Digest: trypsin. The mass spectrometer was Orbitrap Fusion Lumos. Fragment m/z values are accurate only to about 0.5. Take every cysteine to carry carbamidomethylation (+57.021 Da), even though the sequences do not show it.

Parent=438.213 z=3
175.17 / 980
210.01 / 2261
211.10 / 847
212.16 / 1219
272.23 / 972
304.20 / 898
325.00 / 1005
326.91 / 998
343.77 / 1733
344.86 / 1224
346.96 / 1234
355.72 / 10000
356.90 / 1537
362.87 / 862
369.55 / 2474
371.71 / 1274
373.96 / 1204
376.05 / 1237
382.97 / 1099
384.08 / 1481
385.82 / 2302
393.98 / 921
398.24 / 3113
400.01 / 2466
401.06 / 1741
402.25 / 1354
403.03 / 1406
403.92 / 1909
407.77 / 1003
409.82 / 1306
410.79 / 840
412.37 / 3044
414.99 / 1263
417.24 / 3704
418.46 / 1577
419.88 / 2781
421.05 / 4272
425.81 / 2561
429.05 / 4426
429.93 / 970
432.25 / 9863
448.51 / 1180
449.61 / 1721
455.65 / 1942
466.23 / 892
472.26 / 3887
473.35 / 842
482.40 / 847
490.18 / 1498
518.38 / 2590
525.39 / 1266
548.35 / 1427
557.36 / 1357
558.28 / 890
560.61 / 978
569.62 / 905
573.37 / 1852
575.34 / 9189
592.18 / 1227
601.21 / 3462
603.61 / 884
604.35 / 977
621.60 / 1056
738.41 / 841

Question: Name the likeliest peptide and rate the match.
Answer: AERDEHGTIER
Posterior probability: 0.98

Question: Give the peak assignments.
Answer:
y1: 175.17
y2: 304.20
b7++: 398.24
y3: 417.24
y7++: 421.05
precursor-H2O+++: 432.25
b4: 472.26
b4 13C: 473.35
y4: 518.38
y5: 575.34
b5: 601.21
y10++: 621.60
b6: 738.41

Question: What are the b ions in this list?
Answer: b4, b5, b6 and b7.

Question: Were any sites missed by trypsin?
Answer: Yes: after R3 (1 in all).

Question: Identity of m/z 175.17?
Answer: What appears at m/z 175.17 is y1, namely the last residue (R), charge 1+.

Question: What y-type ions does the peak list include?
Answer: y1, y2, y3, y4, y5, y7 and y10.